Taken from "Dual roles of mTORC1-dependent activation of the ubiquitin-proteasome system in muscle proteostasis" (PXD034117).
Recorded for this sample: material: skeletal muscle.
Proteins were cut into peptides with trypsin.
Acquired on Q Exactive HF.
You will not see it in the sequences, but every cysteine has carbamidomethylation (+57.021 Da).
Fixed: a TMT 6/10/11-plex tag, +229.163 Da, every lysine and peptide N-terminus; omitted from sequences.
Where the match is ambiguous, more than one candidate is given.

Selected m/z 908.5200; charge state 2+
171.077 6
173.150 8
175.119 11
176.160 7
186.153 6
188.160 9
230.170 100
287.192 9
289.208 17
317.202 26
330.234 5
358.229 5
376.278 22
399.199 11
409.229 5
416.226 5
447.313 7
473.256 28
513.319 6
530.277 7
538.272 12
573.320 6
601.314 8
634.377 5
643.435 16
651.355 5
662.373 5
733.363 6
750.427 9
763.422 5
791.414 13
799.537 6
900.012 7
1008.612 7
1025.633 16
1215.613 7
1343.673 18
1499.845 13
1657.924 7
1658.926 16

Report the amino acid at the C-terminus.
Lysine, K.

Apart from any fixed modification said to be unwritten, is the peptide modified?
No reportable modification.

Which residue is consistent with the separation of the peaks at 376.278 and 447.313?
The peaks are 71.035 apart, matching alanine (A) with residue mass 71.037.

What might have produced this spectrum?
SPTFEPERPVAK
Match confidence: 0.90

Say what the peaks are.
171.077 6 n/a
173.150 8 n/a
175.119 11 n/a
176.160 7 n/a
186.153 6 n/a
188.160 9 n/a
230.170 100 tag ion
287.192 9 n/a
289.208 17 a1
317.202 26 b1
330.234 5 n/a
358.229 5 n/a
376.278 22 y1
399.199 11 n/a
409.229 5 n/a
416.226 5 n/a
447.313 7 y2
473.256 28 n/a
513.319 6 y7++
530.277 7 n/a
538.272 12 n/a
573.320 6 n/a
601.314 8 n/a
634.377 5 a4
643.435 16 y4
651.355 5 n/a
662.373 5 b4
733.363 6 n/a
750.427 9 y11++
763.422 5 a5
791.414 13 b5
799.537 6 y5
900.012 7 prec-NH3++
1008.612 7 y7-NH3
1025.633 16 y7
1215.613 7 n/a
1343.673 18 n/a
1499.845 13 y11
1657.924 7 n/a
1658.926 16 n/a

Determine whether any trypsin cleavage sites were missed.
The peptide contains none.